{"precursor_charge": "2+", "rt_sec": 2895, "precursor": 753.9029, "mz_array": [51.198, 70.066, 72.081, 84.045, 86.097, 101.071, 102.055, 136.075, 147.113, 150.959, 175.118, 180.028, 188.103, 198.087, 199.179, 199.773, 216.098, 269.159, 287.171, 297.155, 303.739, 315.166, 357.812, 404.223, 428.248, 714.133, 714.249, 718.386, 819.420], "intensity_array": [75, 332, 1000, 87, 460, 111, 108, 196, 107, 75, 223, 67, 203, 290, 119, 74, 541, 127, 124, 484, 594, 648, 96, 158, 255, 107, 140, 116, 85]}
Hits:
1) NTVIIM[+15.9949]TSNLGATR (near certain, 99%)
Modifications: oxidation on M6
Calculated monoisotopic mass: 1505.7872 Da
Precursor mass error: +2.7 ppm
Explained intensity: 66%
Bond coverage: 7 of 13
Measured neutral mass: 1505.791 Da
Assignments:
immonium V: 72.081
immonium L/I: 86.097
y(1): 175.118
a(2): 188.103
b(2)-H2O: 198.087
b(2): 216.098
a(3): 287.171
b(3)-H2O: 297.155
b(3): 315.166
y(4): 404.223
b(4): 428.248
y(7): 718.386
y(8): 819.420

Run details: In terms of species, the sample is from Fructobacillus tropaeoli. Conditions of this sample: strain: CRL 2034; material: cell-free extract; medium: MRSf; time: 24 h growth; extract: size-exclusion chromatography selenium peak fraction, trypsin digest. Enzyme used for proteolysis: trypsin. The spectra come from Q Exactive HF, and fragmentation was by HCD.